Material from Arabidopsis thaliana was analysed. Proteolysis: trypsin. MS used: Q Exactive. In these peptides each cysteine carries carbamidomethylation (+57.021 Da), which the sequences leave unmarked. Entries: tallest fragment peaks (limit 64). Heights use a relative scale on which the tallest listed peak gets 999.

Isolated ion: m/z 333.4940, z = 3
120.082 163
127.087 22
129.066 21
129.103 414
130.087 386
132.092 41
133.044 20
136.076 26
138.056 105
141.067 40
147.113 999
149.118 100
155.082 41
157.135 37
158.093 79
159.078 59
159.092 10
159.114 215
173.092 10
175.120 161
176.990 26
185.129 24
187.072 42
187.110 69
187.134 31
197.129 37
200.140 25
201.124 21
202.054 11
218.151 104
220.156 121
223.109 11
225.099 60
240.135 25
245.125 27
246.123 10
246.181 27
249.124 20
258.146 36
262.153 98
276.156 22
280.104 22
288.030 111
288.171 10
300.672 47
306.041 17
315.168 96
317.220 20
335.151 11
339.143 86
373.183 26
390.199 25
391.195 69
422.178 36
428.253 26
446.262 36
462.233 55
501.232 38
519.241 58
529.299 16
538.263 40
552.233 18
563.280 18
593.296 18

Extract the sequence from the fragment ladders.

Converting the precursor at m/z 333.4940 (3+) to neutral mass gives 997.460 Da.

y series, C-terminal end first, starting from the mass of water plus a proton (19.018):
y1 175.120: +156.102 = R
y2 262.153: +87.033 = S
y3 391.195: +129.042 = E
y4 462.233: +71.038 = A
y5 563.280: +101.047 = T
Gap between the last y ion and the whole peptide (MH+): 435.19 = a gap, left open

b series, N-terminal end first, starting from the mass of a proton (1.007):
b2 225.099: +224.092 = a gap that may be H + S (this step gives no order)
b? 339.143: +114.044 = a gap consistent with N, or G + G

Joining the ladders at b 339.143 and y 563.280: 97.05 = P

Partial sequence: (224.092 Da)(114.044 Da)PTAESR.

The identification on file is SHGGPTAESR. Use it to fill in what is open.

SH weighs 224.091, for the gap of 224.092.
GG weighs 114.043, for the gap of 114.044.
Peptide mass: 997.458 Da (calculated).

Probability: 99%
Labelled peaks:
158.093: y1-NH3
175.120: y1
223.109: y4-NH3++
225.099: b2
245.125: y2-NH3
262.153: y2
339.143: b4
373.183: y3-H2O
391.195: y3
462.233: y4
563.280: y5